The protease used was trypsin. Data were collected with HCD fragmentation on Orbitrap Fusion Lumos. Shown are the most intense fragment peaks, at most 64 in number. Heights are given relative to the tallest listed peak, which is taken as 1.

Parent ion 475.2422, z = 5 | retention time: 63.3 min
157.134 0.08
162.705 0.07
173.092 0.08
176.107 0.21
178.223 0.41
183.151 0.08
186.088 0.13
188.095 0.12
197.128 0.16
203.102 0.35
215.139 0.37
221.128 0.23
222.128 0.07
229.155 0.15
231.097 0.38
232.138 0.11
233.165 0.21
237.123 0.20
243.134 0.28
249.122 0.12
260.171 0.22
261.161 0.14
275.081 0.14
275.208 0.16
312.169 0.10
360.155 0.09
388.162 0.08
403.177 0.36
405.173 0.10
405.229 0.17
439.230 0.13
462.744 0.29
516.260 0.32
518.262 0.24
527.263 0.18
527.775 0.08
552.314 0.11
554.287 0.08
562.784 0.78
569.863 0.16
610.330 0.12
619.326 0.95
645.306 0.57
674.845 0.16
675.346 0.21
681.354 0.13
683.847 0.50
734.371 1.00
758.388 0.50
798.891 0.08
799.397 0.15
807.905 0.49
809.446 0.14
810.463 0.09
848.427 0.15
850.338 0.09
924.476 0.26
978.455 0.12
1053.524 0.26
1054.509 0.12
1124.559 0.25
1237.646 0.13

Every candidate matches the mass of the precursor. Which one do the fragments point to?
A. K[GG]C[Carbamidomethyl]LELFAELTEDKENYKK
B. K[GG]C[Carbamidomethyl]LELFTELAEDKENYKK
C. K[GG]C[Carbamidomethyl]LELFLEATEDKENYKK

B = K[GG]C[Carbamidomethyl]LELFTELAEDKENYKK.

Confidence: firm
Interpreted peaks:
275.208,y2
552.314,y4
681.354,y5
809.446,y6
405.229,y6(2+)
924.476,y7
462.744,y7(2+)
1053.524,y8
527.263,y8(2+)
1124.559,y9
562.784,y9(2+)
1237.646,y10
619.326,y10(2+)
683.847,y11(2+)
734.371,y12(2+)
807.905,y13(2+)
403.177,b2
516.260,b3
645.306,b4
758.388,b5
518.262,y8-H2O(2+)
674.845,y11-H2O(2+)
799.397,y13-NH3(2+)
203.102,internal TE-CO
215.139,internal LE-CO
221.128,internal FT-CO
231.097,internal TE
233.165,internal LF-CO
243.134,internal LE
249.122,internal FT
261.161,internal LF
675.346,y11-H2O(2+) 13C